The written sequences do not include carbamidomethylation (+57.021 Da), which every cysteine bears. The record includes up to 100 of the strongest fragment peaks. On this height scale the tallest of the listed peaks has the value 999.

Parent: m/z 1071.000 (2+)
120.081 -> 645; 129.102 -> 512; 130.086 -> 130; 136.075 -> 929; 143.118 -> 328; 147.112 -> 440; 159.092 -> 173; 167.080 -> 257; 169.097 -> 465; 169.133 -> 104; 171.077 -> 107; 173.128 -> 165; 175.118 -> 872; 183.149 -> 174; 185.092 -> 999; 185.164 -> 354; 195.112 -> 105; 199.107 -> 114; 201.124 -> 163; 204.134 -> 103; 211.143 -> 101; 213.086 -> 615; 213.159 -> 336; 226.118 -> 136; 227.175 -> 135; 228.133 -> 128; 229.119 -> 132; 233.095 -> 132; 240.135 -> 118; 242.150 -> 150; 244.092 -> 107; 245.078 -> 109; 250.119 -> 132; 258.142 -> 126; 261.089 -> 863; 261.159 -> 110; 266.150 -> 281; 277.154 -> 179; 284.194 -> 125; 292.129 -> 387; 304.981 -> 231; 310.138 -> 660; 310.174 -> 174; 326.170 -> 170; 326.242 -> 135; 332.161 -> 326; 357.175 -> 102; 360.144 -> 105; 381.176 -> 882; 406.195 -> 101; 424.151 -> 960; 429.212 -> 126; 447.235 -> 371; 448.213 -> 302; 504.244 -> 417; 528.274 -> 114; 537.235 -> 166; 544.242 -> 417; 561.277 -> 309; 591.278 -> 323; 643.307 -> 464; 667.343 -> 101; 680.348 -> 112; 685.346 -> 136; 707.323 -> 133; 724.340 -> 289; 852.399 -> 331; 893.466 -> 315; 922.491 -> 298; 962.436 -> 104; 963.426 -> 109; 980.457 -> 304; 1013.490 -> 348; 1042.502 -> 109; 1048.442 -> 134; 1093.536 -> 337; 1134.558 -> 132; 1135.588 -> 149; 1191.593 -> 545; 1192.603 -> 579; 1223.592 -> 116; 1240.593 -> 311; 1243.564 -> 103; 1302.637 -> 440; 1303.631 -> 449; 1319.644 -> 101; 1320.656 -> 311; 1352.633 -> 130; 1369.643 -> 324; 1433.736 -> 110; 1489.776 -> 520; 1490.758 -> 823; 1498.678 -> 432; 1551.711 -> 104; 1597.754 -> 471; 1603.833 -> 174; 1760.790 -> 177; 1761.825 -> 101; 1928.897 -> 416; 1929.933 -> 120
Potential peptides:
  DPPAYVEEFLQQYNHYK, firm
Elemental formula: C100H137N23O30; Calculated monoisotopic mass: 2139.9902 Da; From protein: Protein SDA1 homolog (Sdad1, Q80UZ2); Protein positions: 23-39; Precursor neutral mass: 2139.985 Da; Stretches of unproven order: none
Fragment annotation:
120.081: imm. F
129.102: y_1-H2O+
130.086: y_1-NH3+
136.075: imm. Y
147.112: y_1+
169.097: int. PA
185.092: a_2+
195.112: int. PP
201.124: int. VE-CO
213.086: b_2+
229.119: int. VE
242.150: int. LQ
261.159: int. FL
266.150: int. PPA
292.129: b_3-H2O+
310.138: b_3+
310.174: y_2+
332.161: int. PAY
381.176: b_4+
429.212: int. PPAY
447.235: y_3+
544.242: b_5+
561.277: y_4+
643.307: b_6+
707.323: y_5-NH3+
724.340: y_5+
852.399: y_6+
963.426: y_7-NH3+
980.457: y_7+
1013.490: y_16++
1093.536: y_8+
1223.592: y_9-NH3+
1240.593: y_9+
1352.633: y_10-NH3+
1369.643: y_10+
1498.678: y_11+
1597.754: y_12+
1928.897: y_15+

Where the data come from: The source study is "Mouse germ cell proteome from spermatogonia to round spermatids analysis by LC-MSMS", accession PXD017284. Sample origin: Mus musculus. Sample details: material: male germ cells; fraction: fraction 3. The proteins underwent trypsin digestion. For these measurements the instrument was Q Exactive HF and fragmentation was done by HCD.